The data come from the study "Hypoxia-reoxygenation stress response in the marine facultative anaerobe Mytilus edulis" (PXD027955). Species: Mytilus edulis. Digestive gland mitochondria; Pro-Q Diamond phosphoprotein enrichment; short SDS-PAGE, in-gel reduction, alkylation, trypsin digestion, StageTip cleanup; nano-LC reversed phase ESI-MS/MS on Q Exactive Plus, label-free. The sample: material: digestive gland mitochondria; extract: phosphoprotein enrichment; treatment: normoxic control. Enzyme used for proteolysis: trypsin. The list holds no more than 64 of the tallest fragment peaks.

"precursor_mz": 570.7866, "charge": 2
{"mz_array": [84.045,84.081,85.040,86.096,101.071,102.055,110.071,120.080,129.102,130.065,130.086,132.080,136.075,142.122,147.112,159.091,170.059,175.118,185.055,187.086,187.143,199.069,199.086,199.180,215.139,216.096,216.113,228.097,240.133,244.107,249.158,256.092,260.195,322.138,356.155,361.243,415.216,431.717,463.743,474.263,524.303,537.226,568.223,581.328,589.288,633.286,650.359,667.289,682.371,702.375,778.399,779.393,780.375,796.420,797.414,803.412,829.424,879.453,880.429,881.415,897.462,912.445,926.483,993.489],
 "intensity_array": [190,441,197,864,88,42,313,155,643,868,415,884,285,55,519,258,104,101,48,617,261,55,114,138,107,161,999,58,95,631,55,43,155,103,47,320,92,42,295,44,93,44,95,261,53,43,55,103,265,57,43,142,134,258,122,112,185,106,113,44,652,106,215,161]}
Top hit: GWTNTGYTIK, probability 0.99
Modified residues: none | Molecular formula: C52H77N13O16 | Calculated monoisotopic mass: 1139.5611 Da | Precursor mass error: -2.2 ppm | Matched intensity: 56% | Bonds covered: 8 of 9 | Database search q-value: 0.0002 | Protein: Uncharacterized protein (MEDL_51380, A0A8S3UDI1) | Taxon: Mytilus edulis
Marked peaks:
216.11	a2
86.10	imm(L/I)
897.46	y8
129.10	y1-18
244.11	b2
147.11	y1
84.08	imm(K-17)
130.09	y1-17
361.24	y3
136.08	imm(Y)
682.37	y6
187.14	internal TI-28
581.33	y5
796.42	y7
159.09	imm(W)
216.10	internal TN
260.20	y2
779.39	y7-17
880.43	y8-17
215.14	internal TI
879.45	y8-18
322.14	internal TGY
524.30	y4
778.40	y7-18